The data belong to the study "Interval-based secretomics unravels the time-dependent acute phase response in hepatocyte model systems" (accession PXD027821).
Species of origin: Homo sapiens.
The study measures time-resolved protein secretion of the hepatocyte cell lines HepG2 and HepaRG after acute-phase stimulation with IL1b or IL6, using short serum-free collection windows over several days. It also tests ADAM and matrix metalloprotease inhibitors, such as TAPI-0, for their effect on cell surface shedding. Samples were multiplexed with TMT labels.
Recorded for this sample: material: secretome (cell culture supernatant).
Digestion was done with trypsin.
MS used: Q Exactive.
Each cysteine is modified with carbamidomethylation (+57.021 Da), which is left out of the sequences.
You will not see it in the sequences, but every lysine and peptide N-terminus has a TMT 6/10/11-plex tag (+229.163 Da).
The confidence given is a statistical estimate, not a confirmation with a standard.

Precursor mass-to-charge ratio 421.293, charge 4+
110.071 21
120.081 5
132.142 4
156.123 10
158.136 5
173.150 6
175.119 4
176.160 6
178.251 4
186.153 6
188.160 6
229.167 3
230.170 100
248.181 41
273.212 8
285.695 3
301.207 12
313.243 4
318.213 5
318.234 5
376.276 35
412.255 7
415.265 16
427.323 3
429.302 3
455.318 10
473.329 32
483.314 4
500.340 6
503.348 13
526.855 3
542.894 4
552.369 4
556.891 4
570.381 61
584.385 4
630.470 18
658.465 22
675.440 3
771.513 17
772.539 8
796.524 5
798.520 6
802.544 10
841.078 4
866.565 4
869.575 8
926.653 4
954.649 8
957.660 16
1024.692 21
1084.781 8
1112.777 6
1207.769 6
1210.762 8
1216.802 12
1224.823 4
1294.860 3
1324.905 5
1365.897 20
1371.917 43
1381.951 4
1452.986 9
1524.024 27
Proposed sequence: AKPKPPK
Chance of being right: 99%
Close rivals: none
Monoisotopic mass: 1681.1426 Da | Share of listed intensity explained: 45% | Bond coverage: 5 of 6 | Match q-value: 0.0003 | Protein match: TBC1 domain family member 10A (TBC1D10A, Q9BXI6) | Residues: 423-429 | Taxon: Homo sapiens | Precursor neutral mass: 1681.143 Da | Order not fixed by the main ion series: P3-K4
Matched peaks:
110.071 21 ?
120.081 5 ?
132.142 4 ?
156.123 10 ?
158.136 5 ?
173.150 6 ?
175.119 4 ?
176.160 6 ?
178.251 4 ?
186.153 6 ?
188.160 6 ?
229.167 3 ?
230.170 100 cleaved tag
248.181 41 ?
273.212 8 a_1
285.695 3 y_3++
301.207 12 b_1
313.243 4 ?
318.213 5 ?
318.234 5 ?
376.276 35 y_1
412.255 7 ?
415.265 16 ?
427.323 3 ?
429.302 3 ?
455.318 10 y_2-H2O
473.329 32 y_2
483.314 4 ?
500.340 6 ?
503.348 13 ?
526.855 3 ?
542.894 4 ?
552.369 4 y_3-H2O
556.891 4 b_4++
570.381 61 y_3
584.385 4 ?
630.470 18 a_2
658.465 22 b_2
675.440 3 ?
771.513 17 ?
772.539 8 ?
796.524 5 ?
798.520 6 ?
802.544 10 ?
841.078 4 ?
866.565 4 ?
869.575 8 ?
926.653 4 ?
954.649 8 ?
957.660 16 ?
1024.692 21 y_5
1084.781 8 a_4
1112.777 6 b_4
1207.769 6 ?
1210.762 8 ?
1216.802 12 ?
1224.823 4 ?
1294.860 3 ?
1324.905 5 ?
1365.897 20 ?
1371.917 43 ?
1381.951 4 y_6
1452.986 9 ?
1524.024 27 ?